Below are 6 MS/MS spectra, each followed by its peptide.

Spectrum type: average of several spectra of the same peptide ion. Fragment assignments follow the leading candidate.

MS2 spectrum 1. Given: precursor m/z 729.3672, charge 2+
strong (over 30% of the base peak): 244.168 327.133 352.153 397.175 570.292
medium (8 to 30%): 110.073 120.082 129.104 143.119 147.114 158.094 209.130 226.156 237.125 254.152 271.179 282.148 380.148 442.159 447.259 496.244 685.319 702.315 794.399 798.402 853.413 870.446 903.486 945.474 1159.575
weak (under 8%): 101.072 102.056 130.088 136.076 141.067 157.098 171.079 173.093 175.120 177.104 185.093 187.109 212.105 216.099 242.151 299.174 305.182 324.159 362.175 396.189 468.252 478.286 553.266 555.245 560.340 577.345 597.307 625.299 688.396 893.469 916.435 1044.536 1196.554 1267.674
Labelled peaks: 147.114 is y1 +K | 244.168 is y2 +P | 570.292 is y5 +PND | 685.319 is y6 +D | 798.402 is y7 +L | 945.474 is y8 +F | 1044.536 is y9 +V | 1159.575 is y10 +D | 299.174 is b2 +(+57.02)-QL | 129.104 is y1-H2O | 130.088 is y1-NH3 | 226.156 is y2-H2O | 553.266 is y5-NH3 | 282.148 is b2-NH3 | 396.189 is b3-H2O | 397.175 is b3-NH3 | 496.244 is b4-NH3 | 870.446 is b7-H2O | 158.094 is a1 | 271.179 is a2 | 212.105 is internal PN | 327.133 is internal DPN | 362.175 is internal DVF | 442.159 is internal DPND | 101.072 is imm(Q) | 120.082 is imm(F)
Candidate: (+57.02)-QLDVFLDPNDPK
Confidence: good

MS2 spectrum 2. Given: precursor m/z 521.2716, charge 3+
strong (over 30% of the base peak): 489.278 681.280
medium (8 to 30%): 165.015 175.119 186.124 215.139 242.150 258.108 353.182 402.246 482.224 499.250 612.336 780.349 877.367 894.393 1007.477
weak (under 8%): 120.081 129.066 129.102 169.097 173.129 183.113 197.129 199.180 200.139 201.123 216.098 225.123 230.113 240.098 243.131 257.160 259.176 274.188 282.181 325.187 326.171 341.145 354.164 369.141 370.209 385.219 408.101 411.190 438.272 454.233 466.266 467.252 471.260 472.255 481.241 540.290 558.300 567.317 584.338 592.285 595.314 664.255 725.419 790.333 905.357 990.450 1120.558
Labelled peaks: 175.119 is y1 +R | 274.188 is y2 +V | 402.246 is y3 +Q | 489.278 is y4 +S | 129.066 is b2 +GA | 242.150 is b3 +L | 370.209 is b4 +Q | 499.250 is b5 +E | 612.336 is b6 +I | 725.419 is b7 +L | 257.160 is y2-NH3 | 385.219 is y3-NH3 | 471.260 is y4-H2O | 472.255 is y4-NH3 | 353.182 is b4-NH3 | 481.241 is b5-H2O | 482.224 is b5-NH3 | 595.314 is b6-NH3 | 584.338 is a6
Candidate: GALQEILNVC(+31.99)SQVR
Confidence: firm

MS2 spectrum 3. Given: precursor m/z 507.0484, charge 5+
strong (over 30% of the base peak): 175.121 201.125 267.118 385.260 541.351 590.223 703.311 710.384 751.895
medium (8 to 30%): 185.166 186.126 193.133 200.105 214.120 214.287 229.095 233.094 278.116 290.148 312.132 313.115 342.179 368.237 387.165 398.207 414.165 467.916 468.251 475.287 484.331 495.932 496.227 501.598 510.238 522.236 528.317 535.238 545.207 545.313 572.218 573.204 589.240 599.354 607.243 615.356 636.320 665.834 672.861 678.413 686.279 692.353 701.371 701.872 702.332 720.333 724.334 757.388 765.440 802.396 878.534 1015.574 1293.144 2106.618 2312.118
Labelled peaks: 175.121 is y1 +R | 385.260 is y3 +PL | 193.133 is y3++ | 484.331 is y4 +V | 541.351 is y5 +G | 678.413 is y6 +H | 765.440 is y7 +S | 878.534 is y8 +L | 475.287 is y9++ +A | 278.116 is b2 +YN | 607.243 is b6 | 720.333 is b7 +I | 368.237 is y3-NH3 | 589.240 is b6-H2O | 590.223 is b6-NH3 | 702.332 is b7-H2O | 703.311 is b7-NH3 | 802.396 is b8-NH3 | 229.095 is internal NGG | 342.179 is internal NGGI | 387.165 is internal NTNG
Candidate: YNTNGGIVT(+114.04)GDGMGMALSHGVPLR
Confidence: good

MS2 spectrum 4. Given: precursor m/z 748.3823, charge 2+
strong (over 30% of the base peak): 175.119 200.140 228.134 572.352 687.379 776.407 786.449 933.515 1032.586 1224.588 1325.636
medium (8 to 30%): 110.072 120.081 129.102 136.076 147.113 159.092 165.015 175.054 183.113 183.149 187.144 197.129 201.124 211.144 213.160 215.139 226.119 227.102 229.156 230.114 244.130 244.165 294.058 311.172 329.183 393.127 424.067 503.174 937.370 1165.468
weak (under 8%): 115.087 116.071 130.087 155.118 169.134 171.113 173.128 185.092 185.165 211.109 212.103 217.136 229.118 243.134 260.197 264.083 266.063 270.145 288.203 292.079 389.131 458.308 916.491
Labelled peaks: 175.119 is y1 +R | 288.203 is y2 +L | 458.308 is y4 +GL | 572.352 is y5 +N | 687.379 is y6 +D | 786.449 is y7 +V | 933.515 is y8 +F | 1032.586 is y9 +V | 228.134 is b2 +NL | 329.183 is b3 +T | 916.491 is y8-NH3 | 211.109 is b2-NH3 | 311.172 is b3-H2O | 200.140 is a2 | 171.113 is internal GL | 187.144 is internal LT-CO | 197.129 is internal LT-H2O | 215.139 is internal LT | 120.081 is imm(F)
Candidate: NLTC(+31.99)VFVDNGLLR
Confidence: firm

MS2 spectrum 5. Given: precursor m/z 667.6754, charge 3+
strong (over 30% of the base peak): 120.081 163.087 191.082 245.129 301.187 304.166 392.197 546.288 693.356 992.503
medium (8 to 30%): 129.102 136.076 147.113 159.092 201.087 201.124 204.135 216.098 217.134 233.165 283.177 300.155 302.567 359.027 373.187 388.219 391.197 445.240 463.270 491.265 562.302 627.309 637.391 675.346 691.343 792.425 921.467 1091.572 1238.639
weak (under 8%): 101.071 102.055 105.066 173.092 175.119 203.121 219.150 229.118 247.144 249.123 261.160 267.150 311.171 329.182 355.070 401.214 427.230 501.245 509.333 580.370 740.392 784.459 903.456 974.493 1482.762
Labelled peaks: 147.113 is y1 +K | 204.135 is y2 +G | 301.187 is y3 +P | 388.219 is y4 +S | 445.240 is y5 +G | 546.288 is y6 +T | 693.356 is y7 +F | 792.425 is y8 +V | 921.467 is y9 +E | 992.503 is y10 +A | 1091.572 is y11 +V | 1238.639 is y12 +F | 1482.762 is y14 +PF | 191.082 is b1 +(+43.01)-F | 304.166 is b2 +L | 391.197 is b3 +S | 129.102 is y1-H2O | 283.177 is y3-H2O | 427.230 is y5-H2O | 675.346 is y7-H2O | 903.456 is y9-H2O | 974.493 is y10-H2O | 373.187 is b3-H2O | 501.245 is b4-H2O | 163.087 is a1 | 173.092 is internal AE-CO | 201.087 is internal AE | 201.124 is internal LS | 216.098 is internal SQ | 217.134 is internal PF-CO | 219.150 is internal FV-CO | 229.118 is internal EV | 245.129 is internal PF | 247.144 is internal FV | 249.123 is internal FT | 300.155 is internal VAE | 311.171 is internal LSQ-H2O | 329.182 is internal LSQ | 392.197 is internal PFF | 491.265 is internal PFFV | 562.302 is internal PFFVA | 691.343 is internal PFFVAE | 101.071 is imm(Q) | 102.055 is imm(E) | 120.081 is imm(F)
Candidate: (+43.01)-FLSQPFFVAEVFTGSPGK
Confidence: firm

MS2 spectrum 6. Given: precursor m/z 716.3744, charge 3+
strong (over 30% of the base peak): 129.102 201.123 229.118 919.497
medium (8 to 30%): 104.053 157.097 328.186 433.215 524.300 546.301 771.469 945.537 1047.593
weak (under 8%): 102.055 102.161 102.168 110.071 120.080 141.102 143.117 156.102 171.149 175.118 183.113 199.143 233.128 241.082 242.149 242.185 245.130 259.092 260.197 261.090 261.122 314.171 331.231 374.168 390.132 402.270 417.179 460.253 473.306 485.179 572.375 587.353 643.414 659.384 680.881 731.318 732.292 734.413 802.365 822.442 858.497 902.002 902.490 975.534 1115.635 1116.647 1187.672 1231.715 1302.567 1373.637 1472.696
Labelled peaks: 260.197 is y2 +LK | 331.231 is y3 +A | 402.270 is y4 +A | 473.306 is y5 +A | 572.375 is y6 +V | 643.414 is y7 +A | 771.469 is y9 +GA | 858.497 is y10 +S | 945.537 is y11 +S | 1115.635 is y13 +GI | 129.102 is y1-H2O | 242.185 is y2-H2O | 102.055 is imm(E) | 104.053 is imm(M) | 1116.647 is y13 13C
Candidate: (+45.99)-LMEEEGILAGISSGAAVAAALK
Confidence: good

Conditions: Source organism: Escherichia coli. Peptide fragmentation: HCD.